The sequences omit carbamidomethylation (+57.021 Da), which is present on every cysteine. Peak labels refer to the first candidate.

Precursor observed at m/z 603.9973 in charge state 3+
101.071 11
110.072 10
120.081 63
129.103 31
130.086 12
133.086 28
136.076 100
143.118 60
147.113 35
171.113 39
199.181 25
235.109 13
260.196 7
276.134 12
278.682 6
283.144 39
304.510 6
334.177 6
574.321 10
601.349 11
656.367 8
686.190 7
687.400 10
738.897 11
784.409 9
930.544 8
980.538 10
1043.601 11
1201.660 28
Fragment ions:
imm Q 101.071
imm F 120.081
y1-H2O 129.103
y1-NH3 130.086
imm Y 136.076
a2 143.118
y1 147.113
b2 171.113
internal AY 235.109
y2 260.196
internal FQ 276.134
b3 334.177
y5 574.321
y11 2+ 601.349
y12-H2O 2+ 656.367
y6 687.400
y13 2+ 738.897
y8 930.544
y9 1043.601
y11 1201.660
Candidate sequences:
* VAYFQSALDKLNEAIK (firm, 99%)
Modified residues: none
Calculated monoisotopic mass: 1808.9672 Da
Error: +1.6 ppm
Share of listed intensity explained: 78%
Backbone bonds with an ion: 9 of 15
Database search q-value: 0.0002
Organism: Homo sapiens
Neutral mass: 1808.970 Da

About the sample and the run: Source organism: Homo sapiens. The sample: run type: fraction series; material: kidney cortex biopsy, pooled; fraction: gel slice 05. Proteins were cut into peptides with trypsin. Spectrometer: Q Exactive HF.